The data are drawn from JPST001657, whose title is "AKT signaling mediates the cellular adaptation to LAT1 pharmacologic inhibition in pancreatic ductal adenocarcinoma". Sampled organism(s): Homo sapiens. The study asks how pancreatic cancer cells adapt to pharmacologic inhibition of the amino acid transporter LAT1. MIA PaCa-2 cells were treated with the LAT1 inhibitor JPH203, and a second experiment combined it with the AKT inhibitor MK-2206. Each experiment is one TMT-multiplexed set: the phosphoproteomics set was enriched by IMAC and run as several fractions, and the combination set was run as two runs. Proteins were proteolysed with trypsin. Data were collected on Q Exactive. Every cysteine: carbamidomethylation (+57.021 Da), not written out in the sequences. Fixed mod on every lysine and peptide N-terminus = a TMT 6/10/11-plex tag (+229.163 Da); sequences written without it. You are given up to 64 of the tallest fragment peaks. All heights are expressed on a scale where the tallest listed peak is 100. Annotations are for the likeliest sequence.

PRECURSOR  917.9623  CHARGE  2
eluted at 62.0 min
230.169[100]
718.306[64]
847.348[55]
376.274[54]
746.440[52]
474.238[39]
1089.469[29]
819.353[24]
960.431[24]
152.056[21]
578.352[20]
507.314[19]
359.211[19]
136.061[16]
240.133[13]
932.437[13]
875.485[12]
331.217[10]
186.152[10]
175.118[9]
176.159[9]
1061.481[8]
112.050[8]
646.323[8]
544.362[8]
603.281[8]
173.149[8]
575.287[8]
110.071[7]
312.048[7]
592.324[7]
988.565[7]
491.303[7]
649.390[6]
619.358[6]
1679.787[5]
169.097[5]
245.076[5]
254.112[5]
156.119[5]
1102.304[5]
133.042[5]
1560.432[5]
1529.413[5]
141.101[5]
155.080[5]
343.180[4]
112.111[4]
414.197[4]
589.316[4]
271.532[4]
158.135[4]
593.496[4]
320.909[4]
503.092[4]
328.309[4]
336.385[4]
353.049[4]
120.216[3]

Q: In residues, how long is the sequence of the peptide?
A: Length: 12 residues.

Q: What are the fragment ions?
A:
376.27  y1 +K
507.31  y2 +M
578.35  y3 +A
649.39  y4 +A
746.44  y5 +P
875.49  y6 +E
988.57  y7 +I
359.21  b1 +E
474.24  b2 +D
603.28  b3 +E
718.31  b4 +D
847.35  b5 +E
960.43  b6 +I
1089.47  b7 +E
331.22  a1
575.29  a3
819.35  a5
932.44  a6
1061.48  a7
141.10  int(PA-CO)
169.10  int(PA)
240.13  int(PAA)
245.08  int(DE)
230.17  whole tag

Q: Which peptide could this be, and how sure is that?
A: EDEDEIEPAAMK - firm